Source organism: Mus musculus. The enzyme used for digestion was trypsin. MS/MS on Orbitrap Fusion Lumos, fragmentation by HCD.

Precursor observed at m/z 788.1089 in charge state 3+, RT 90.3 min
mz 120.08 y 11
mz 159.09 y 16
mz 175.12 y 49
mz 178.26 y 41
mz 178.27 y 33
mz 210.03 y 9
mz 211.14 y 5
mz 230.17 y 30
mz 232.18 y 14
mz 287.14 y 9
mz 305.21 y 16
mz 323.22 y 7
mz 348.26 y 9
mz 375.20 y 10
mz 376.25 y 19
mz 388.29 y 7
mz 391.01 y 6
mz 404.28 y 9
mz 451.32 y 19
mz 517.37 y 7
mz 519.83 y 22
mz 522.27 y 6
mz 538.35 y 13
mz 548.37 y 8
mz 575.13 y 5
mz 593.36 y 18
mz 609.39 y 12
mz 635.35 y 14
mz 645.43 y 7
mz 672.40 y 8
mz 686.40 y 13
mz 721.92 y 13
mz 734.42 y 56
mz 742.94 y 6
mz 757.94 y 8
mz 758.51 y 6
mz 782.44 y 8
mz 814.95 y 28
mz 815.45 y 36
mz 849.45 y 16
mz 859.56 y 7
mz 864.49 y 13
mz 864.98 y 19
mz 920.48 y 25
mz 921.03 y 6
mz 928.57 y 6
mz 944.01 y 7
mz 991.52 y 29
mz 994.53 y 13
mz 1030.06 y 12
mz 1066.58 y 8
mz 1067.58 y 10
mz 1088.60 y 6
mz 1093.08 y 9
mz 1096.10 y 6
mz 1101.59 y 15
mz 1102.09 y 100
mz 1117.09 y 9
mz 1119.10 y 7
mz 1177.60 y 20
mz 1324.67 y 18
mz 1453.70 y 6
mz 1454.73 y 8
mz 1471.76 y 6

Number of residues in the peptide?
The peptide has 15 residues.

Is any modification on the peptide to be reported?
Yes, this peptide carries a TMTpro tag on the N-terminus and a TMTpro tag on K3.

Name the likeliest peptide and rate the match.
(tmtpro)-ATK(tmtpro)EFWAADVIFAER - very high

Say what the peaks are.
* 175.12 = y1
* 375.20 = y3
* 522.27 = y4
* 635.35 = y5
* 734.42 = y6
* 849.45 = y7
* 920.48 = y8
* 991.52 = y9
* 1177.60 = y10
* 1324.67 = y11
* 376.25 = b1
* 519.83 = b4++
* 593.36 = b5++
* 686.40 = b6++
* 721.92 = b7++
* 814.95 = b9++
* 864.49 = b10++
* 921.03 = b11++
* 287.14 = y2-NH3
* 348.26 = a1
* 782.44 = precursor-NH3+++
* 120.08 = imm. F
* 159.09 = imm. W
* 305.21 = cleaved tag
* 815.45 = b9++ 13C
* 864.98 = b10++ 13C

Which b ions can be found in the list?
b1, b4, b5, b6, b7, b9, b10 and b11.

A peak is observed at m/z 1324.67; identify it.
That's y11 at m/z 1324.67, in other words the last 11 residues (FWAADVIFAER), charge 1+.

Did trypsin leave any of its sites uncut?
1 missed, following K3.